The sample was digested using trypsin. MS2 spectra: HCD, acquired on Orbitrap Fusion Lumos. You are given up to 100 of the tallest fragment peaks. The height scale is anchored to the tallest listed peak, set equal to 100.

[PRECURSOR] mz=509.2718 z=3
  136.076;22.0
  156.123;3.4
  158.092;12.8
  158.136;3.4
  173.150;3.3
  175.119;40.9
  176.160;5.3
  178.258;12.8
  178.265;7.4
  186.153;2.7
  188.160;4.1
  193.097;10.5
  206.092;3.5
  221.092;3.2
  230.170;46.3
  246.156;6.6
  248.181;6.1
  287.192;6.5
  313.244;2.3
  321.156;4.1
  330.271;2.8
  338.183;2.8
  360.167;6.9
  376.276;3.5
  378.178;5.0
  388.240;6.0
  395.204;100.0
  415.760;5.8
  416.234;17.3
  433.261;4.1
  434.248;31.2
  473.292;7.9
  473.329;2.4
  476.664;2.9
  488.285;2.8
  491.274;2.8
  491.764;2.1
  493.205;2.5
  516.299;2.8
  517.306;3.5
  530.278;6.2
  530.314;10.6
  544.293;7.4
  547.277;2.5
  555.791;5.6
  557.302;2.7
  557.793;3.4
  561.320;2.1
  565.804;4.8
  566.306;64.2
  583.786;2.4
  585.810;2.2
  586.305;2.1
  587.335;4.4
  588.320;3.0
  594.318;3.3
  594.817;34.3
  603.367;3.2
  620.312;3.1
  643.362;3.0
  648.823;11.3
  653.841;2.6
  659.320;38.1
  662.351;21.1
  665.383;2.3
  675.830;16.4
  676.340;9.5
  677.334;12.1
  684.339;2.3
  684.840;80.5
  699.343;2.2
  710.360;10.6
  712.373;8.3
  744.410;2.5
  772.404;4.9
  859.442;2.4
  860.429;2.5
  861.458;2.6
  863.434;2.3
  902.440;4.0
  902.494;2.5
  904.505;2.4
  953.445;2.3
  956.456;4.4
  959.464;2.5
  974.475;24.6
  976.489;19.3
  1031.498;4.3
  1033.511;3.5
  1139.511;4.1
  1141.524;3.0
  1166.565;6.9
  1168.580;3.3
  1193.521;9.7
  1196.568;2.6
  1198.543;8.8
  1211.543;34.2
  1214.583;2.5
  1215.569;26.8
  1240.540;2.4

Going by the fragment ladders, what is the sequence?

A precursor at m/z 509.2718 with charge 3+ means a neutral mass of 1524.794 Da.

y ions: C-terminus first, starting mass water plus a proton (19.018):
y1 175.119: +156.101 = R
y2 338.183: +163.064 = Y
y3 395.204: +57.021 = G
From the last y ion to the whole peptide (MH+): 1130.60 = a gap (residues unknown)

b ladder, read from the N-terminal end, beginning with a proton (1.007):
b1 287.192: +286.185 = G with the terminal +229.16
b2 416.234: +129.042 = E
b3 544.293: +128.059 = Q
b4 659.320: +115.027 = D

Joining the ladders at b 659.320 and y 395.204: 472.28 = perhaps D + K(+229.16) (order unknown)

The steps fix (tmt)-GEQD{472.28}GYR, where a mass stands for residues that they leave open.

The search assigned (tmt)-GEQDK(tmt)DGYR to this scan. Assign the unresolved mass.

The gap of 472.28 is K(tmt)D, calculated 472.285.
Its calculated mass is 1524.794 Da, and the precursor gives 1524.794.

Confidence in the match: confident, 99%
Explained peaks: {"imm Y": 136.076, "y1-NH3": 158.092, "y1": 175.119, "int. GY-CO": 193.097, "int. GY": 221.092, "tag ion": 230.170, "b1": 287.192, "y2-NH3": 321.156, "y2": 338.183, "y3-NH3": 378.178, "a2": 388.240, "y3": 395.204, "b2": 416.234, "y5^2+": 434.248, "int. DK(tmt)": 473.292, "y6^2+": 491.764, "y4-NH3": 493.205, "a3": 516.299, "int. K(tmt)DG": 530.314, "b3": 544.293, "y7-NH3^2+": 547.277, "y7^2+": 555.791, "b6-H2O^2+": 557.302, "b6-NH3^2+": 557.793, "b6^2+": 566.306, "b7-H2O^2+": 585.810, "b7-NH3^2+": 586.305, "int. DK(tmt)D": 588.320, "b7^2+": 594.817, "y8^2+": 620.312, "b4": 659.320}